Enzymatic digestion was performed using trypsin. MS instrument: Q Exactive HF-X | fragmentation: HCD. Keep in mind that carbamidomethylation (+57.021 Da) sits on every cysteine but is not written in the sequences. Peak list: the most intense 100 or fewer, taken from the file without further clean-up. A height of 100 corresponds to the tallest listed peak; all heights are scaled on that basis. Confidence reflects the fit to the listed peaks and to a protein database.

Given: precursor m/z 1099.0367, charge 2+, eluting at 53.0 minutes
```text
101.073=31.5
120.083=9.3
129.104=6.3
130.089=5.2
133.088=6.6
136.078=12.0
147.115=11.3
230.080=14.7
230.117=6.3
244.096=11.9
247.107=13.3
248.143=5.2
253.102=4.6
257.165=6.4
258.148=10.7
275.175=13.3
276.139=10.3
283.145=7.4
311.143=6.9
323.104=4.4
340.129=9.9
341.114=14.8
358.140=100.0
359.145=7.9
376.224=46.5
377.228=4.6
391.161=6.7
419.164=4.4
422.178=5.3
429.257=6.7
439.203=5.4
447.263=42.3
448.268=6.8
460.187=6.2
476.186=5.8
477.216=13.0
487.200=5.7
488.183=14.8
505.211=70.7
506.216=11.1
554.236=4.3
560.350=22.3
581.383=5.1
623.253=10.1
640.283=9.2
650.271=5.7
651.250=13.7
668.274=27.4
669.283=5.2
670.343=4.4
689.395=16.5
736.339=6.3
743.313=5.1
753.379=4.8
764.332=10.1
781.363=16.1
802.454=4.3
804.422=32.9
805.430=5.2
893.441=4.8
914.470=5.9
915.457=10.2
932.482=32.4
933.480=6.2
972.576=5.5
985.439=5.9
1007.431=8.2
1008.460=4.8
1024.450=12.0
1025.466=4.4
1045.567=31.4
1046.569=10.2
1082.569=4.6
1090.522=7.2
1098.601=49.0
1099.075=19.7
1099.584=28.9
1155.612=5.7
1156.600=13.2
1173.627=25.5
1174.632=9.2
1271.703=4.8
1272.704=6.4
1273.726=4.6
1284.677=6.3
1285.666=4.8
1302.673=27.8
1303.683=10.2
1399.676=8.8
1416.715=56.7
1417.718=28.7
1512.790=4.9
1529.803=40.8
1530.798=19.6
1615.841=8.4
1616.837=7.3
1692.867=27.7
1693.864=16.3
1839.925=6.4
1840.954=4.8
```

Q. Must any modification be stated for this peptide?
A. No, nothing to report.

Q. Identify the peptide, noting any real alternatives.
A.
  NDQFYLNEQLQDELATQK (99%)

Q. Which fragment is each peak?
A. 101.073 immonium Q, 120.083 immonium F, 129.104 y1-H2O, 130.089 y1-NH3, 136.078 immonium Y, 147.115 y1, 230.080 b2, 230.117 int. TQ, 244.096 int. DQ, 248.143 int. QF-CO, 257.165 y2-H2O, 258.148 y2-NH3, 275.175 y2, 276.139 int. QF, 311.143 int. FY, 340.129 b3-H2O, 341.114 b3-NH3, 358.140 b3, 359.145 b3 isotope, 376.224 y3, 377.228 y3 isotope, 439.203 int. QFY, 447.263 y4, 448.268 y4 isotope, 477.216 a4, 487.200 b4-H2O, 488.183 b4-NH3, 505.211 b4, 506.216 b4 isotope, 554.236 int. DQFY, 560.350 y5, 640.283 a5, 650.271 b5-H2O, 651.250 b5-NH3, 668.274 b5, 669.283 b5 isotope, 689.395 y6, 764.332 b6-NH3, 781.363 b6, 804.422 y7, 805.430 y7 isotope, 914.470 y8-H2O, 915.457 y8-NH3, 932.482 y8, 933.480 y8 isotope, 1007.431 b8-NH3, 1024.450 b8, 1045.567 y9, 1046.569 y9 isotope, 1090.522 p-NH3++, 1155.612 y10-H2O, 1156.600 y10-NH3, 1173.627 y10, 1174.632 y10 isotope, 1302.673 y11, 1303.683 y11 isotope, 1416.715 y12, 1417.718 y12 isotope, 1529.803 y13, 1530.798 y13 isotope, 1692.867 y14, 1693.864 y14 isotope, 1839.925 y15